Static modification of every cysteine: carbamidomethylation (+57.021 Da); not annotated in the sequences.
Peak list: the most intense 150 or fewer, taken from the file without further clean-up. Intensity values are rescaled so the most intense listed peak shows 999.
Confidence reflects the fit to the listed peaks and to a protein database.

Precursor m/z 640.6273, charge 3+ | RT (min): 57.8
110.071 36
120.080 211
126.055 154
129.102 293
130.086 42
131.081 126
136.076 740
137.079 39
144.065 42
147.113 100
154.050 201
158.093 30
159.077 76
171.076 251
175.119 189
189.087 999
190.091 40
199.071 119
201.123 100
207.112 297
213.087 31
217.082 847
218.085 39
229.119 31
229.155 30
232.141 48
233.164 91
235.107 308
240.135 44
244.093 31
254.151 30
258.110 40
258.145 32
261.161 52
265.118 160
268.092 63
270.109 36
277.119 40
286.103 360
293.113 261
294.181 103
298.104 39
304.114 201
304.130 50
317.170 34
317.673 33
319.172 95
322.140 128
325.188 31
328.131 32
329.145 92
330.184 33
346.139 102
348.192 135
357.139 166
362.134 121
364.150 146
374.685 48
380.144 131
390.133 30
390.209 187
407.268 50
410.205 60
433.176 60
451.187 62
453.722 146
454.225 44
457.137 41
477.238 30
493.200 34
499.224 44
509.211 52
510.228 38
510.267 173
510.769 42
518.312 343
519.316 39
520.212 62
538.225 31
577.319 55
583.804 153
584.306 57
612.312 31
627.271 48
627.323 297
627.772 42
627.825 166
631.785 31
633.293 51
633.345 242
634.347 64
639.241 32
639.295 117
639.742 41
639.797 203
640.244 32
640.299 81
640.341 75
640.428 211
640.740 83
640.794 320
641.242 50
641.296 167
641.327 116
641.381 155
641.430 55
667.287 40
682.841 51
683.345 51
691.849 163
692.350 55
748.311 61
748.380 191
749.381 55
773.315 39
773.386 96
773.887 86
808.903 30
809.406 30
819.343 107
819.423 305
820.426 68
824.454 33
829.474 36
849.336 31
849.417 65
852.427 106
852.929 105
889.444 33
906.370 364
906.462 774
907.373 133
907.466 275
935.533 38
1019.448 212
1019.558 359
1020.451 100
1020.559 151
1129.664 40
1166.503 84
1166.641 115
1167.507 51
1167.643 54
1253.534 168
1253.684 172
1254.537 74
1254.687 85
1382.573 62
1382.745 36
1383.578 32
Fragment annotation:
  120.080 imm. F
  136.076 imm. Y
  137.079 imm. Y iso1
  158.093 y1-NH3
  175.119 y1
  189.087 a2
  190.091 a2 iso1
  199.071 b2-H2O
  217.082 b2
  218.085 b2 iso1
  232.141 y2
  286.103 b3-H2O
  304.114 b3
  304.130 int SAY-H2O
  317.170 y6^2
  319.172 y3
  322.140 int SAY
  330.184 int SFL-H2O
  346.139 int AYE-H2O
  348.192 int SFL
  357.139 b4-H2O
  362.134 int YES-H2O
  364.150 int AYE
  374.685 y7^2
  380.144 int YES
  390.209 y4
  410.205 y8^2
  451.187 int ESAY
  453.722 y9^2
  454.225 y9^2 iso1
  477.238 int ESFL
  510.267 y10^2
  510.769 y10^2 iso1
  518.312 y5
  519.316 y5 iso1
  520.212 b5-H2O
  538.225 b5
  583.804 y11^2
  584.306 y11^2 iso1
  627.323 y12^2
  627.825 y12^2 iso1
  633.345 y6
  634.347 y6 iso1
  682.841 y13-H2O^2
  683.345 y13-H2O^2 iso1
Ranked matches:
#1 SESAYESFLSADDKASGR (0.99)
Molecular formula: C80H122N22O33; Mass error: +2.9 ppm; Cleavages seen: 15 of 17; Protein match: Microtubule-associated protein 1B (MAP1B, P46821); Stretches of unproven order: S1-E2, A4-Y5

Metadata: Sample: Homo sapiens. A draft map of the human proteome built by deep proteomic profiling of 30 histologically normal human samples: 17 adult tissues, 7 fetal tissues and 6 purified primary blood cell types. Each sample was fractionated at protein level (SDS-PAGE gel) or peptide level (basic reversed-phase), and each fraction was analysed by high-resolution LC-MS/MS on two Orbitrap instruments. Conditions of this sample: clinical group: histologically normal; time: adult; material: frontal cortex; extract: basic reversed-phase peptide fractionation; method: basic reversed-phase fractionation, LTQ Orbitrap Elite; fraction: 24. Precursors were fragmented using HCD.